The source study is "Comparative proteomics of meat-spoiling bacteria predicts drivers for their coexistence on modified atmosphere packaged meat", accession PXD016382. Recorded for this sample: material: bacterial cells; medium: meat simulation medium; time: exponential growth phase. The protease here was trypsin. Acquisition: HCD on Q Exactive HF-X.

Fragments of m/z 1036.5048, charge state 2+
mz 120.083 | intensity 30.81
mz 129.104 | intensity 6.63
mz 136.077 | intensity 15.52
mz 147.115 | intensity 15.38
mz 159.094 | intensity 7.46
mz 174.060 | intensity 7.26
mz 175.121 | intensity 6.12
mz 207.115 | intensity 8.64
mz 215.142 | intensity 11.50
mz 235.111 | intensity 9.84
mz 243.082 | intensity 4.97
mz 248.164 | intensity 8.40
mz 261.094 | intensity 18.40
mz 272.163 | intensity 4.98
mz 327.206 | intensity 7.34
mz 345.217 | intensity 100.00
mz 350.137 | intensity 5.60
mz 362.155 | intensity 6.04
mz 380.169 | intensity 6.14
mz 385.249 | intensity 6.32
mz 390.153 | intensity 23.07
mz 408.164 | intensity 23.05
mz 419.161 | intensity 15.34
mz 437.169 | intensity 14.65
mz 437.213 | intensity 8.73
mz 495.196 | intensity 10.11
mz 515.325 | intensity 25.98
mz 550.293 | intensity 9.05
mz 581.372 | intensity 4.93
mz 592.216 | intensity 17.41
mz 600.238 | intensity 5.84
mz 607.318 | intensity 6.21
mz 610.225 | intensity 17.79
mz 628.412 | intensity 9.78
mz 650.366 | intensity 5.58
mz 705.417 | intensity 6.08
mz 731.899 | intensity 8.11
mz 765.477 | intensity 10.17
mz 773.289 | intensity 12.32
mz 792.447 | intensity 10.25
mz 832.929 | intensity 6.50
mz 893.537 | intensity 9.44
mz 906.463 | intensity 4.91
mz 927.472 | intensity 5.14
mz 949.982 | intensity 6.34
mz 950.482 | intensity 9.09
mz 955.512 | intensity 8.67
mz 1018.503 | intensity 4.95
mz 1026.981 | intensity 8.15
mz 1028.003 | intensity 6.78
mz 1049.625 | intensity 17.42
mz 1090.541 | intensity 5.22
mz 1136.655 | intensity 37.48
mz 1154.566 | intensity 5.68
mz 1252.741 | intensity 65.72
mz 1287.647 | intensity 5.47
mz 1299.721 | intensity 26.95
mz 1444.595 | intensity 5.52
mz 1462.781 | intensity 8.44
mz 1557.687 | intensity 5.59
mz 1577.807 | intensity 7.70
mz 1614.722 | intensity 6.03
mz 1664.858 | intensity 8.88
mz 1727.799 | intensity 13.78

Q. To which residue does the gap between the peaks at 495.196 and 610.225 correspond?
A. Taking the difference yields 115.029, in agreement with aspartate (D), residue mass 115.027.

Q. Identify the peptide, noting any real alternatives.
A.
- [+42.0106]-MSFSDYYSGVQHIGIPTK (confidence 99%)

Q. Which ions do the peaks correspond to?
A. 120.08 -> F immonium, 129.10 -> y1-18, 136.08 -> Y immonium, 147.12 -> y1, 174.06 -> b1, 207.12 -> internal SF-28, 235.11 -> internal SF, 243.08 -> b2-18, 248.16 -> y2, 261.09 -> b2, 327.21 -> y3-18, 345.22 -> y3, 350.14 -> internal FSD, 380.17 -> a3, 390.15 -> b3-18, 408.16 -> b3, 437.17 -> internal SFSD, 495.20 -> b4, 515.33 -> y5, 592.22 -> b5-18, 610.23 -> b5, 628.41 -> y6, 650.37 -> y12(2+), 731.90 -> y13(2+), 765.48 -> y7, 773.29 -> b6, 832.93 -> y15(2+), 893.54 -> y8, 906.46 -> y16(2+), 949.98 -> y17(2+), 950.48 -> y17(2+) iso1, 1049.63 -> y10, 1136.66 -> y11, 1299.72 -> y12, 1444.60 -> b12, 1462.78 -> y13, 1557.69 -> b13, 1577.81 -> y14, 1614.72 -> b14, 1664.86 -> y15, 1727.80 -> b15

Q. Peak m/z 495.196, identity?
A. m/z 495.196: b4, the first 4 residues (MSFS), charge 1+.

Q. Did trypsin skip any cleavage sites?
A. Zero.

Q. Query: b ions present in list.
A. b1, b2, b3, b4, b5, b6, b12, b13, b14 and b15.

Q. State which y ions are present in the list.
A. y1, y2, y3, y5, y6, y7, y8, y10, y11, y12, y13, y14, y15, y16 and y17.